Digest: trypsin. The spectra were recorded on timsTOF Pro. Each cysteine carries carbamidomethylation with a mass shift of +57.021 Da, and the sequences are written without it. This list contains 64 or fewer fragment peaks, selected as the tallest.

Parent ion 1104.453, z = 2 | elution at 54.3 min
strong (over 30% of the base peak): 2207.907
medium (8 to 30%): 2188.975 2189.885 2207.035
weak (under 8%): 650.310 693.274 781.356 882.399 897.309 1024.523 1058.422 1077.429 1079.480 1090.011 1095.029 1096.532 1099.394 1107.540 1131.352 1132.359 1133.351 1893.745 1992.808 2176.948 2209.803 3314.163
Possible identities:
1. NTVM(+15.99)ACCSSADITMCLTEK | fairly high
Mods: oxidation on M4
Explained intensity: 62%
Observed mass: 2206.891 Da
Ion assignments:
650.31,y5
781.36,y6
882.40,y7
1893.75,y16
1992.81,y17
693.27,b6
2207.91,p